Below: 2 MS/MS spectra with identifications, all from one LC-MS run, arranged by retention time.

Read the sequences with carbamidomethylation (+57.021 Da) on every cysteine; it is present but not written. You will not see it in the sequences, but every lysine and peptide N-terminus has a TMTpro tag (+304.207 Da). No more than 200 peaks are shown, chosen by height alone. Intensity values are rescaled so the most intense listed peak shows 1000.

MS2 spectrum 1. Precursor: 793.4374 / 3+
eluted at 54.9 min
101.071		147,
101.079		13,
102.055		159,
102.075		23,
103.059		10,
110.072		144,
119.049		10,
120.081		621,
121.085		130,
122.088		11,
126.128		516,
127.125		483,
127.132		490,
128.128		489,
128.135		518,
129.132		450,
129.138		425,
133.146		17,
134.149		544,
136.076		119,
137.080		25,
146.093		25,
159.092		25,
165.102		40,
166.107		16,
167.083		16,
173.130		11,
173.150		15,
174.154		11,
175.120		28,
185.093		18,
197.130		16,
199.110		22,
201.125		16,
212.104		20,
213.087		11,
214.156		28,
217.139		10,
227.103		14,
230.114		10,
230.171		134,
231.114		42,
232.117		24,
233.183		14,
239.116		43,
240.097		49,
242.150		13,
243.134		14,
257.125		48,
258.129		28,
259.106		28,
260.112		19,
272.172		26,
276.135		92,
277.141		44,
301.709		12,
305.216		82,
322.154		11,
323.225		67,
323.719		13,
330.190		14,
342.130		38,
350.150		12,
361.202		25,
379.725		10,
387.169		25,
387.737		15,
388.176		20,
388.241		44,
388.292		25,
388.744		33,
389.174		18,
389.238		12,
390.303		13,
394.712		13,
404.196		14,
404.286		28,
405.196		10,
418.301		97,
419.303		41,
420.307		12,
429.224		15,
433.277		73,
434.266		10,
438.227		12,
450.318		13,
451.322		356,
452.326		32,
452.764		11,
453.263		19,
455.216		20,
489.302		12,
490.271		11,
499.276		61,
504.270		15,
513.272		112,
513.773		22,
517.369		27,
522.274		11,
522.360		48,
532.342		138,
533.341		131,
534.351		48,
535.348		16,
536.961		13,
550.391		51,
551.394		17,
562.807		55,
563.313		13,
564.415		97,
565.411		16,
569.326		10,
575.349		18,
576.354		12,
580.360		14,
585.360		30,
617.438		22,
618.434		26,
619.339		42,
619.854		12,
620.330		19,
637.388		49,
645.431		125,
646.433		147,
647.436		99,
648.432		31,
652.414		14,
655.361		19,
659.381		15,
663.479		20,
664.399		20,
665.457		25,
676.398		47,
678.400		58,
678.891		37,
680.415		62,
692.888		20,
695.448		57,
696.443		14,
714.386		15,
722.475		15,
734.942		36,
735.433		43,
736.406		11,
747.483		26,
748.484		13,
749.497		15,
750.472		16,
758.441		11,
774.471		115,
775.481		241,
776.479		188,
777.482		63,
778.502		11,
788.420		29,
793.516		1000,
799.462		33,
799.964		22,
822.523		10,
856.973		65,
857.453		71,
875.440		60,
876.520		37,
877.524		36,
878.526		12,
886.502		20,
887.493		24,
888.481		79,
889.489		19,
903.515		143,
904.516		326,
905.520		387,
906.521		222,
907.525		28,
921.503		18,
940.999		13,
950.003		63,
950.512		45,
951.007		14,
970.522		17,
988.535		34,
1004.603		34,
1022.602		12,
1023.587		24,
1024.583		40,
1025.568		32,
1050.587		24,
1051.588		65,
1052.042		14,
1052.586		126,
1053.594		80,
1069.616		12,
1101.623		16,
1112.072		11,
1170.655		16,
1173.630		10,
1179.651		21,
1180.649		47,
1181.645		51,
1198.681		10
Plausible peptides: {"QPEESLLCLPEDIVK": "fairly high, 90%"}
Mods: only the fixed ones | Species: Mus musculus | Residues the ladder does not order: P2-E3, C8-L9, P10-E11
Annotation:
101.071	immonium Q
102.055	immonium E
102.075	immonium Q+i
103.059	immonium E+i
126.128	reporter
127.125	reporter
127.132	reporter
128.128	reporter
128.135	reporter
129.132	reporter
129.138	reporter
133.146	reporter
134.149	reporter
305.216	intact tag
433.277	b1
451.322	y1
452.326	y1+i
550.391	y2
551.394	y2+i
659.381	b3
663.479	y3
778.502	y4
788.420	b4
857.453	b5-H2O
875.440	b5
970.522	b6-H2O
988.535	b6
1004.603	y6
1101.623	b7

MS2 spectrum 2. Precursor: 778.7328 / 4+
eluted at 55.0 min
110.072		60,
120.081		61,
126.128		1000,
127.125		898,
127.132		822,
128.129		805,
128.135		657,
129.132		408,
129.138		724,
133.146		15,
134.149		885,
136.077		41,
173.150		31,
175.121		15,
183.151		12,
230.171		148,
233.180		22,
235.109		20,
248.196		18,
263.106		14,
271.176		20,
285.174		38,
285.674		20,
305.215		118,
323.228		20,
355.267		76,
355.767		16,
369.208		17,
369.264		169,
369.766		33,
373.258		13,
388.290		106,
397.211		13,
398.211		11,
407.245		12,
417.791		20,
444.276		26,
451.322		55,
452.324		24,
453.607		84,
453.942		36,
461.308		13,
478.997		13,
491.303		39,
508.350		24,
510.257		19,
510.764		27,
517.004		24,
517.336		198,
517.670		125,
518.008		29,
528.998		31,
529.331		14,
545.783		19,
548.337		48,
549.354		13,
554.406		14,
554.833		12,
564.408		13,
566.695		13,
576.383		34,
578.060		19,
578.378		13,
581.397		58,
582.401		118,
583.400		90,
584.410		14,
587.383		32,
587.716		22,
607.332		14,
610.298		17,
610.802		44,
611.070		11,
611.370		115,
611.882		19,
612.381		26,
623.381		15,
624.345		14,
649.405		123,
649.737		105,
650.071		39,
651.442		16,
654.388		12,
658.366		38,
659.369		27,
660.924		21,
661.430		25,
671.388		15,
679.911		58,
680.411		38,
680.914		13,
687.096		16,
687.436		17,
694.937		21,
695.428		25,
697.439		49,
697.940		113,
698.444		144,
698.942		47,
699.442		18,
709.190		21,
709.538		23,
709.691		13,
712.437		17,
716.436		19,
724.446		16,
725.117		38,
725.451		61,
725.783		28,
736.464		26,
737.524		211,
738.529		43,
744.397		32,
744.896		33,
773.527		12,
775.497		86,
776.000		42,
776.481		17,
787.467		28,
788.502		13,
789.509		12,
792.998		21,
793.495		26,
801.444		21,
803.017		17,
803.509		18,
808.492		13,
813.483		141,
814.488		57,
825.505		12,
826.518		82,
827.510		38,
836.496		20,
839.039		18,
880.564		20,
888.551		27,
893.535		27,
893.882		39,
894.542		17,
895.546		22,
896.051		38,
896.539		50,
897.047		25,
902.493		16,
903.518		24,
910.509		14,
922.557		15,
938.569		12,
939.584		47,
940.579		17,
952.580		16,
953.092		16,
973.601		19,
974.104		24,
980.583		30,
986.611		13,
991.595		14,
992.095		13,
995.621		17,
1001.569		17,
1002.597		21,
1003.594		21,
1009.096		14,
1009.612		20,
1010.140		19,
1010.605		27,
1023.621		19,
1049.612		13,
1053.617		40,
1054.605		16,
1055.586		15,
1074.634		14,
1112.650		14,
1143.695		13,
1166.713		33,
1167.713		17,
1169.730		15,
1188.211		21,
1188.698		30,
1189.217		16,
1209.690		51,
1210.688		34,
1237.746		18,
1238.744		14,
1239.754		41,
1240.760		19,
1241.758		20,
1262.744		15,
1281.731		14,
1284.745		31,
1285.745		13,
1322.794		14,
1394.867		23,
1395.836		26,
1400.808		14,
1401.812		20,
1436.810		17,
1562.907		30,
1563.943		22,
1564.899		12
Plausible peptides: {"KPPAKDPLADLNIKDFL": "fairly high, 90%"}
Mods: only the fixed ones | Species: Mus musculus | Residues the ladder does not order: P3-K5, P7-L8, K14-L17
Annotation:
120.081	immonium F
126.128	reporter
127.125	reporter
127.132	reporter
128.129	reporter
128.135	reporter
129.132	reporter
129.138	reporter
133.146	reporter
134.149	reporter
305.215	intact tag
369.264	b1²⁺
369.766	b1²⁺+i
397.211	DPLA internal
417.791	b2²⁺
478.997	b5³⁺
517.336	b6³⁺
517.670	b6³⁺+i
518.008	b6³⁺+2i
587.383	b8³⁺
587.716	b8³⁺+i
611.070	b9³⁺
649.405	b10³⁺
649.737	b10³⁺+i
650.071	b10³⁺+2i
687.096	b11³⁺
687.436	b11³⁺+i
709.538	a1
725.117	b12³⁺
725.451	b12³⁺+i
725.783	b12³⁺+2i
737.524	b1
738.529	b1+i
773.527	LNIK internal
775.497	b6²⁺
776.000	b6²⁺+i
808.492	y4-H2O
813.483	PPAKD internal
814.488	PPAKD internal+i
826.518	y4
880.564	b8²⁺
922.557	y5-NH3
939.584	y5
940.579	y5+i
973.601	b10²⁺
974.104	b10²⁺+i
1053.617	y6
1143.695	b13²⁺
1166.713	y7
1167.713	y7+i
1188.211	y16²⁺
1281.731	y8
1562.907	y11

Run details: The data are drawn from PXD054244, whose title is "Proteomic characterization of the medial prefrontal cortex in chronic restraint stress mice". Taxonomy: Mus musculus. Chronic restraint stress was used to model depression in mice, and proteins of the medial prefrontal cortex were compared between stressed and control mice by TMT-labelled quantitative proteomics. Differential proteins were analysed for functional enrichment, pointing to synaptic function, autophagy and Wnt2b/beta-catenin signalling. Recorded for this sample: material: medial prefrontal cortex. Cleavage enzyme: trypsin. Mass spectrometer used: Orbitrap Fusion Lumos.